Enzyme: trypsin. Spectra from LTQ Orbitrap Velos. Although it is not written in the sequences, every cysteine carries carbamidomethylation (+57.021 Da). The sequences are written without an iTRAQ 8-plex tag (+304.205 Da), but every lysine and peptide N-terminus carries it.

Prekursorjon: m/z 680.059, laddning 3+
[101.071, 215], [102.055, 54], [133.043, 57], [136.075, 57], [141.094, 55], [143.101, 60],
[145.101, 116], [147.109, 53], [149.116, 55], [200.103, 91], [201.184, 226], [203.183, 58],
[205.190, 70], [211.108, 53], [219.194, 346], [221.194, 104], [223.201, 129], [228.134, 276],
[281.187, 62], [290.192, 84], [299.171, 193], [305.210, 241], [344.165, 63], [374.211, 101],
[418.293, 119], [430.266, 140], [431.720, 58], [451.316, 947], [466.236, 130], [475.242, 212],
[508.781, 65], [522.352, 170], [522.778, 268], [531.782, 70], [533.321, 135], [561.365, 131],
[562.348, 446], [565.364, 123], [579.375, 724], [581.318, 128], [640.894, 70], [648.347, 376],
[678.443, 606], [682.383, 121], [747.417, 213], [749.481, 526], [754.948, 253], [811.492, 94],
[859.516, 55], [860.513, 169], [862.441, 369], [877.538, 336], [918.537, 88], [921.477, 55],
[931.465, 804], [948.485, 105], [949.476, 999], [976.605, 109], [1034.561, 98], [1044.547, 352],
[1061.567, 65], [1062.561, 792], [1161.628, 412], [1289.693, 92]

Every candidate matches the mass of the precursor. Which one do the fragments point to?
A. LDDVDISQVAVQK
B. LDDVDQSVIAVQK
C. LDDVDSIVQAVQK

C, which is LDDVDSIVQAVQK. Compare the matched b and y ions: 13 for A, 11 for B and 16 for C.

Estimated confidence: 0.99
Marked peaks: Imm-Q = 101.071; QA internal = 200.103; VQ internal = 228.134; y2^2 = 290.192; VQA internal = 299.171; intact tag = 305.210; b1 = 418.293; y1 = 451.316; b2 = 533.321; y2-H2O = 561.365; y2-NH3 = 562.348; y2 = 579.375; b3 = 648.347; y3 = 678.443; b4 = 747.417; y4 = 749.481; y5-NH3 = 860.513; b5 = 862.441; y5 = 877.538; a6 = 921.477; b6-H2O = 931.465; b6 = 949.476; y6 = 976.605; a7 = 1034.561; b7-H2O = 1044.547; b7 = 1062.561; b8 = 1161.628; b9 = 1289.693